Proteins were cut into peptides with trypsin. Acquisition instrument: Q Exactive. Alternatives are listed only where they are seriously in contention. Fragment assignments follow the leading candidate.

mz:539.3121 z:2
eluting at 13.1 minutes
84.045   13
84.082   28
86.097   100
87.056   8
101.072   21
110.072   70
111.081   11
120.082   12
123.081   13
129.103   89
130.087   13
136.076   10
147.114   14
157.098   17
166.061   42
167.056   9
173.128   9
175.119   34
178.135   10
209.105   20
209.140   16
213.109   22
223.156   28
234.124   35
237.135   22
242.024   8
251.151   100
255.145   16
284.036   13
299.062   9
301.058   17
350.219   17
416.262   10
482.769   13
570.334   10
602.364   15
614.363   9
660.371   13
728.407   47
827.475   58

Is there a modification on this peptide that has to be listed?
No modification to report.

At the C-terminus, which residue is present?
Arginine (R).

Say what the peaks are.
175.119	y1+
614.363	y6+
728.407	y7+
827.475	y8+
482.769	y9++
251.151	b2+
350.219	b3+
255.145	y2-NH3+
223.156	a2+
209.140	internal HV-CO
237.135	internal HV
86.097	Imm-L/I
87.056	Imm-N
110.072	Imm-H

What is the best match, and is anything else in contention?
LHVNALSAPR
Probability: 0.99
Competing matches: none found

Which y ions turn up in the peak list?
y1, y6, y7, y8 and y9.